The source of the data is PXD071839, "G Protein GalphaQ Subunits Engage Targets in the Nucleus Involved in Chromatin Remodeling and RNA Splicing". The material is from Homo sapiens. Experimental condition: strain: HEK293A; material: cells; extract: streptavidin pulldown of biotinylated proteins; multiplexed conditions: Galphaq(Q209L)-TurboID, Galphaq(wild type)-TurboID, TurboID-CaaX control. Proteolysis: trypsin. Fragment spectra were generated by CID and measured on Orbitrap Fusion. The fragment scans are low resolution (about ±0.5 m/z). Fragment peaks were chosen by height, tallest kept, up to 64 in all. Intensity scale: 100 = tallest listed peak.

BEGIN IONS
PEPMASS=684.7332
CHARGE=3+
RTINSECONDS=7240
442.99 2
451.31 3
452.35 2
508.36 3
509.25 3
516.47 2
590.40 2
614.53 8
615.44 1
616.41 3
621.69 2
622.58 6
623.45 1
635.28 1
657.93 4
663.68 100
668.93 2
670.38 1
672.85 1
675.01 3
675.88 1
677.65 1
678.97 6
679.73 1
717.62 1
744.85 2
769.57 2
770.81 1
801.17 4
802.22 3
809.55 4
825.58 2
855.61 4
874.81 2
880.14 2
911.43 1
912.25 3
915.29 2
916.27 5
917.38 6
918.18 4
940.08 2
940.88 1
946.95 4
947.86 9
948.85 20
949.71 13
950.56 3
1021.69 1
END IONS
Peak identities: {"b2++": 442.99, "y1": 451.31, "b3++": 516.47, "b5++": 622.58, "y8++": 801.17, "y4": 809.55}
Best candidate: [TMTpro]-FK[TMTpro]M[Oxidation]PDMNIK[TMTpro] (low) or [TMTpro]-FK[TMTpro]MPDM[Oxidation]NIK[TMTpro] (very low)
Protein's organism: Homo sapiens | Observed mass: 2051.178 Da